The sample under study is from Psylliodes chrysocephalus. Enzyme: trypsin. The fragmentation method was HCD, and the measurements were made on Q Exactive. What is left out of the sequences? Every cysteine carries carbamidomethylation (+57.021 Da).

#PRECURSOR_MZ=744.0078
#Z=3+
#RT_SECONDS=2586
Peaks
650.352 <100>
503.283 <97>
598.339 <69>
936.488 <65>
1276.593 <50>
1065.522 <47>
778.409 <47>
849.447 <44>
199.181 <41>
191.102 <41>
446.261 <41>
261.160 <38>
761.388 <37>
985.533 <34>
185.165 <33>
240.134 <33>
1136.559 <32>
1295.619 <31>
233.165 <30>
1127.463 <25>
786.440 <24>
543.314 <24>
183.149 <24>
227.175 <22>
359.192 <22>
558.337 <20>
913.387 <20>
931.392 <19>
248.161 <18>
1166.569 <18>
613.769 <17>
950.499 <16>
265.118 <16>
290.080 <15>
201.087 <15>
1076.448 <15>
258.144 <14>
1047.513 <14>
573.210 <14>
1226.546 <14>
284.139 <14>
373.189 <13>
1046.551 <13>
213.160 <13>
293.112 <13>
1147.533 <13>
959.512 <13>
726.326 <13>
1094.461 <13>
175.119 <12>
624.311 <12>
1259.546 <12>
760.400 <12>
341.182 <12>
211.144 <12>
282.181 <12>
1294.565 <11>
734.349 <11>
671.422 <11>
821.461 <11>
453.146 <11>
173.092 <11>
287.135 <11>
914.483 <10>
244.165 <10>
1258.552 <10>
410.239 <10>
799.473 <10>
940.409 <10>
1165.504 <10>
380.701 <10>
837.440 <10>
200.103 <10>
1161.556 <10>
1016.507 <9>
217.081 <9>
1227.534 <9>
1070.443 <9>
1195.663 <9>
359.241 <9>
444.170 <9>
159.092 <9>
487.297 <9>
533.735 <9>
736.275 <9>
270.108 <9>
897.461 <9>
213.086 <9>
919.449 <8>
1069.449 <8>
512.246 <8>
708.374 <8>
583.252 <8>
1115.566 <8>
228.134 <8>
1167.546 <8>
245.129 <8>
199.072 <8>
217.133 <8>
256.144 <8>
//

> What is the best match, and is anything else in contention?
1. EKTPWCEYAESAQFGPTTK (99%)

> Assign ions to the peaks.
159.09 -> W immonium | 173.09 -> internal AE-CO | 199.07 -> internal ES-H2O | 200.10 -> internal AQ | 201.09 -> internal AE | 217.08 -> internal ES | 240.13 -> b2-H2O | 248.16 -> y2 | 256.14 -> internal PW-CO | 258.14 -> b2 | 265.12 -> internal EY-CO | 284.14 -> internal PW | 287.14 -> internal SAQ | 290.08 -> internal CE | 293.11 -> internal EY | 341.18 -> b3-H2O | 359.19 -> b3 | 380.70 -> y7-H2O++ | 444.17 -> internal PWC | 446.26 -> y4 | 453.15 -> internal CEY | 503.28 -> y5 | 573.21 -> internal PWCE | 583.25 -> b9++ | 624.31 -> b5-H2O | 650.35 -> y6 | 736.28 -> internal PWCEY | 760.40 -> y7-H2O | 761.39 -> y7-NH3 | 778.41 -> y7 | 849.45 -> y8 | 913.39 -> b7-H2O | 919.45 -> y9-NH3 | 931.39 -> b7 | 936.49 -> y9 | 1047.51 -> y10-H2O | 1065.52 -> y10 | 1076.45 -> b8-H2O | 1094.46 -> b8 | 1136.56 -> y11 | 1165.50 -> b9
Looks chimeric with: LVDDSCQLAQALR (2+), giving 175.12 -> y1 | 213.16 -> b2 | 359.24 -> y3 | 487.30 -> y4 | 558.34 -> y5 | 671.42 -> y6 | 799.47 -> y7 | 959.51 -> y8 | 1276.59 -> y11